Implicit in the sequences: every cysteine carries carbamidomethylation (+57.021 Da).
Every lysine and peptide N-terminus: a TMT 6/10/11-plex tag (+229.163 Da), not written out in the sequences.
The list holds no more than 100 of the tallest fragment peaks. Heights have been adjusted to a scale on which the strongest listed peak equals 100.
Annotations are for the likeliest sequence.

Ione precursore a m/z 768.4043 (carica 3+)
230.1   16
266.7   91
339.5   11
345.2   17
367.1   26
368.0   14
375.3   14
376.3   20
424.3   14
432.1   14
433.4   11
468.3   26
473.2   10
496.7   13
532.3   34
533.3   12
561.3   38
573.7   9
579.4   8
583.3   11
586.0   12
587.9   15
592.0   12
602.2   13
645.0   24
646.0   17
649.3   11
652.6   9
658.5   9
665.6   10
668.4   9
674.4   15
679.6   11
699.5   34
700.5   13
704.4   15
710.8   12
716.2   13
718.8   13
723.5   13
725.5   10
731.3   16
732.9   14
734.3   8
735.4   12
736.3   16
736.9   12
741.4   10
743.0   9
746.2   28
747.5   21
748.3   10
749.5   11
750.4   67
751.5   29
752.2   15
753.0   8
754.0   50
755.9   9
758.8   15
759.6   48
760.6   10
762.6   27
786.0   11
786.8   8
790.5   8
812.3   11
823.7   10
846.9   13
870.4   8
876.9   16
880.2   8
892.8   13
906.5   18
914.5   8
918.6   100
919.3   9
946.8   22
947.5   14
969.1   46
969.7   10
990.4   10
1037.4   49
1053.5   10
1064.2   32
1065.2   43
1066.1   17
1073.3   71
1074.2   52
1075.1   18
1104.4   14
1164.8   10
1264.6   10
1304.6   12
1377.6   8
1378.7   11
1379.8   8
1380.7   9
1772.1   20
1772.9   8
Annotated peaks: [(532.3, "y2 +KR"), (266.7, "y2(2+)"), (734.3, "y4 +SD"), (561.3, "y7(2+) +EEE"), (699.5, "y9(2+) +FE"), (870.4, "y12(2+) +LVE"), (918.6, "y13(2+) +P"), (969.1, "y14(2+) +T"), (367.1, "b1 +H"), (468.3, "b2 +T"), (906.5, "b6"), (1053.5, "b7 +F"), (592.0, "b8(2+) +E"), (1065.2, "b14(2+)"), (759.6, "b5-18"), (762.6, "p-18(3+)"), (533.3, "y2 M+1"), (760.6, "b5-18 M+1")]
ID: HTPLVEFEEEESDKR
Estimated confidence: almost certain, 99%
Also possible: n/a
PTMs: only the fixed ones; Elemental formula: C95[13C]8H161N23[15N]2O34; Calculated mass: 2302.1847 Da; Precursor mass error: +2.8 ppm; Matched intensity: 31%; Bond coverage: 9 of 14; Protein: Methylcrotonoyl-CoA carboxylase subunit alpha, mitochondrial (MCCC1, Q96RQ3); Protein positions: 708-722; Taxon: Homo sapiens

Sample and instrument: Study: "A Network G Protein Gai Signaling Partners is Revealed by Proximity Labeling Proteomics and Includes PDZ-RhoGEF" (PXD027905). Source organism: Homo sapiens. The protein sample was treated with trypsin for digestion. Instrument = Orbitrap Fusion; fragmentation = CID. MS2 resolution: low (0.5 m/z tolerance).